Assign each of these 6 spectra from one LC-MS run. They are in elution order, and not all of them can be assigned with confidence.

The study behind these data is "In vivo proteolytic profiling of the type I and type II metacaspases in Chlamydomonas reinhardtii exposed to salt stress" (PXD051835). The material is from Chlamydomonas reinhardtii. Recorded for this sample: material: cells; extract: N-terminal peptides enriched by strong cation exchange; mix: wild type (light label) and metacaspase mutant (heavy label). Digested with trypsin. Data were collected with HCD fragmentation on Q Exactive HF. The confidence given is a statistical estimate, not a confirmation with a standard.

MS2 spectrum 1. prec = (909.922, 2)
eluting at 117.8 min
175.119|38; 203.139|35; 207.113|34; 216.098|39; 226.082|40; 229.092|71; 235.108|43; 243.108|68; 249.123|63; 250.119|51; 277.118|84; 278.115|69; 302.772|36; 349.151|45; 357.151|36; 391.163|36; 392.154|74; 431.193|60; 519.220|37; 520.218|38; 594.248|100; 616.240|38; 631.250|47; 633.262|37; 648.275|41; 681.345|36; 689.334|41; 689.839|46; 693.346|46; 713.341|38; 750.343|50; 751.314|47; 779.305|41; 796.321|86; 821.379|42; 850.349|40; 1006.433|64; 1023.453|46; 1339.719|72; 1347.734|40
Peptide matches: {"FENQNYAGVTTNNYAL": "90%"}
Peaks accounted for:
mz,ion
203.139,y2
249.123,a2
277.118,b2
349.151,int. NYA
357.151,int. NQN
391.163,b3
392.154,int. NNY
519.220,b4
520.218,int. NQNY
616.240,b5-17
633.262,b5
779.305,b6-17
796.321,b6
1006.433,b9-17
1023.453,b9

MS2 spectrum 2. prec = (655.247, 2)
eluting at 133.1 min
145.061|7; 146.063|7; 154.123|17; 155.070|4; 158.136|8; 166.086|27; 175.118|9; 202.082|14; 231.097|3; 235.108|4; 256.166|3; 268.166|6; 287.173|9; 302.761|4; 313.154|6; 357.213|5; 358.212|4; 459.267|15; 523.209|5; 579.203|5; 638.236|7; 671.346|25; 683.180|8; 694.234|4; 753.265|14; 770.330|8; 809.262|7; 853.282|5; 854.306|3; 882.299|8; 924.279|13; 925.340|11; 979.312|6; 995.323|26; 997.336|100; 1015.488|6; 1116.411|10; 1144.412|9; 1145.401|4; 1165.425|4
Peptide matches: {"SGGLADDDEDFF with a sodium ion in place of a proton (+21.982 Da) (unlocalised)": "90%"}
Peaks accounted for:
mz,ion
145.061,b2
166.086,y1
202.082,b3
313.154,y2
579.203,y4
694.234,y5
809.262,y6
882.299,b9
924.279,y7
979.312,b10-18
995.323,y8
997.336,b10
1116.411,a11
1144.412,b11
1165.425,y10

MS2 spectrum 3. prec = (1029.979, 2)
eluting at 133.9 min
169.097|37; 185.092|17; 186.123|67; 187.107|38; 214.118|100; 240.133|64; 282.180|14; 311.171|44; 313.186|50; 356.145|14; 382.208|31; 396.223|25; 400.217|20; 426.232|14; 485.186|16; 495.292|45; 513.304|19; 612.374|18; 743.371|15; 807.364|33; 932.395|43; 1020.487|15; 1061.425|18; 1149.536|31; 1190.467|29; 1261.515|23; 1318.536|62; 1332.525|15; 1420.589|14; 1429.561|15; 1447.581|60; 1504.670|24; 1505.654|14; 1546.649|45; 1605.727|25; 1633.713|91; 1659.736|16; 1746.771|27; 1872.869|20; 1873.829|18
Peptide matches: {"NVVSLVEGAEEPEEEPAAAP plus a sodium ion in place of a proton (+21.982 Da), site not determined": "90%"}
Peaks accounted for:
mz,ion
169.097,y2-18
186.123,a2
187.107,y2
214.118,b2
240.133,y3-18
311.171,y4-18
313.186,b3
356.145,int. EPE
382.208,b4-18
400.217,b4
426.232,y5
485.186,int. EPEE
495.292,b5-18
513.304,b5
612.374,b6
1020.487,b10
1149.536,b11
1190.467,y11
1261.515,y12
1318.536,y13
1429.561,y14-18
1447.581,y14
1504.670,b14
1546.649,y15
1605.727,a15
1633.713,b15
1659.736,y16
1746.771,y17

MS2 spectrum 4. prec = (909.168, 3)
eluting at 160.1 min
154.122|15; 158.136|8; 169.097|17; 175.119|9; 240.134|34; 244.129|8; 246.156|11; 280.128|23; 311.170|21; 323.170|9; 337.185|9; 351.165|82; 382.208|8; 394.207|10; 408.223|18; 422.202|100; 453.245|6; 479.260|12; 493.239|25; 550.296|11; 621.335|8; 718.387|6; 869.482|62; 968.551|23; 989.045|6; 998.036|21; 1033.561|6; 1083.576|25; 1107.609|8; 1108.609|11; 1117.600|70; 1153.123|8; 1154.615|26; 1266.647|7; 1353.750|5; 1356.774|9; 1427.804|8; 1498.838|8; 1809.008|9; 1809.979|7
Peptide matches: {"APPAAPVSAAPAAAPAPISPAPAAAPPAAGAR": "60%"}
Peaks accounted for:
mz,ion
169.097,b2
175.119,y1
246.156,y2
337.185,b4
408.223,b5
1117.600,y13

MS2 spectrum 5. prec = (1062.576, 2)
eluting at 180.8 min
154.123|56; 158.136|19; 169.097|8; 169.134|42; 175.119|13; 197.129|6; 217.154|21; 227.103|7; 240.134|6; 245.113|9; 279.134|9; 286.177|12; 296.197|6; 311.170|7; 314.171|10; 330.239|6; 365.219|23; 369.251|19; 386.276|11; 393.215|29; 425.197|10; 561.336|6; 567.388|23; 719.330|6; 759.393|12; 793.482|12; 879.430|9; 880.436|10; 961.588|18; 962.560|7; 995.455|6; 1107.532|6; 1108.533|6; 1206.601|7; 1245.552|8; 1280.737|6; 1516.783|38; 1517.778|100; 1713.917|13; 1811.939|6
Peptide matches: {"QPALPVPGGVVLDATAAGDAFR at M+2": "55%"}
Peaks accounted for:
mz,ion
175.119,y1
393.215,b4-17
879.430,y9
880.436,y9 M+1
1107.532,y11
1108.533,y11 M+1
1206.601,y12
1516.783,y16
1517.778,y16 M+1

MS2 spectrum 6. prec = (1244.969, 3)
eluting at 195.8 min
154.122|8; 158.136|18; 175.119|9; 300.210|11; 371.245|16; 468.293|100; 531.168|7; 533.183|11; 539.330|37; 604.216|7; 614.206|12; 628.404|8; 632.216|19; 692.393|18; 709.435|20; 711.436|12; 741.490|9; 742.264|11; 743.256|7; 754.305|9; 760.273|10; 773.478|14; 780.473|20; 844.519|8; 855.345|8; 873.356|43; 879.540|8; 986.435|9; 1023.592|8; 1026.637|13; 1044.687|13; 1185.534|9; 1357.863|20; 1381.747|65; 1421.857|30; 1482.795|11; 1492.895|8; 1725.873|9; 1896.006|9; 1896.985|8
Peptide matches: {"MSGDNDTQLIQAKM(ox)ATLGLDQTPEEFVAGLAPPVR at M+3": "55%", "M(ox)SGDNDTQLIQAKMATLGLDQTPEEFVAGLAPPVR at M+3": "20%", "MSGDN(deam)DTQLIQAKM(ox)ATLGLDQTPEEFVAGLAPPVR at M+2": "5%"}
Peaks accounted for, assuming the first:
mz,ion
175.119,y1
468.293,y4
539.330,y5
709.435,y7
780.473,y8
879.540,y9
1381.747,y13
1482.795,y14
1725.873,y16